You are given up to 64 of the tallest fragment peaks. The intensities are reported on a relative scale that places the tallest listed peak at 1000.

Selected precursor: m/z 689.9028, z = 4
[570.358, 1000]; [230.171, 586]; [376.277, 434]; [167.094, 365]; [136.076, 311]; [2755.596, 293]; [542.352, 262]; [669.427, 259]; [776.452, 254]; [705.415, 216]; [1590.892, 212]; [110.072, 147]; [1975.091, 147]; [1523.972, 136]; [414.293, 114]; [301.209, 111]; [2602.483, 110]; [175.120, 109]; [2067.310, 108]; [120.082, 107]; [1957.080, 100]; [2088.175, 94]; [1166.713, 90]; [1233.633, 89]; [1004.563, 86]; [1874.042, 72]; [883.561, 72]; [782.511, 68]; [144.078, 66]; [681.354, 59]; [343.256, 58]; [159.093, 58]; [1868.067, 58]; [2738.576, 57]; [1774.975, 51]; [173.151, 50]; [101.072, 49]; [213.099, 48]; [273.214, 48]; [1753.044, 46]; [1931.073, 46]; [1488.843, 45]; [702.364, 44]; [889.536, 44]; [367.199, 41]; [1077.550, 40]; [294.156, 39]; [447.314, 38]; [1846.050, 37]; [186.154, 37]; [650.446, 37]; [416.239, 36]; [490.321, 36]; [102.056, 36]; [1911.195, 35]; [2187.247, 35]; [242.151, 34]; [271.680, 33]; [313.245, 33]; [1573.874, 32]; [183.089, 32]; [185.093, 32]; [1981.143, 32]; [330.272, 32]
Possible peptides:
1) (+229.16)-AIQYAIDNDK(+229.16)PSVTLVH(+57.02)K(+229.16), 0.90
Elemental formula: C116[13C]12H209N28[15N]3O35
Theoretical neutral mass: 2755.5841 Da
Explained intensity: 73%
Cleavages seen: 15 of 17
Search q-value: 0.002
From protein: Isocitrate dehydrogenase [NADP] (icd1, Q0K790)
Residues the ladder does not order: N8-D9, P11-S12
Peak annotations: Imm-Q 101.072, Imm-H 110.072, Imm-Y 136.076, internal PS 185.093, tag ion 230.171, internal IQ 242.151, a1+ 273.214, internal VH(+57.02) 294.156, b1+ 301.209, y1+ 376.277, b2+ 414.293, b3+ 542.352, y2+ 570.358, y3+ 669.427, internal DNDK(+229.16) 702.364, b4+ 705.415, b5+ 776.452, y4+ 782.511, y5+ 883.561, b6+ 889.536, b7+ 1004.563, y8+ 1166.713, b9+ 1233.633, y9+ 1523.972, b10-NH3+ 1573.874, b10+ 1590.892, y11+ 1753.044, b12+ 1774.975, a13+ 1846.050, y12+ 1868.067, b13+ 1874.042, b14-H2O+ 1957.080, b14+ 1975.091, y13+ 1981.143, b15+ 2088.175, b16+ 2187.247

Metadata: Organism(s): Cupriavidus necator H16. Cells lysed in urea or heated over a 30–100 °C gradient then lysed; tryptic digestion, TMT-10plex labelling for thermal profiling; nano-LC C18, 300 min gradient; Q Exactive positive mode, top-12 DDA HCD; MaxQuant search. Recorded for this sample: strain: H16; material: cells. For digestion, trypsin was used. Instrument: Q Exactive. These are deconvoluted peaks, so an ion of higher charge, the precursor included, can appear at its 1+ m/z.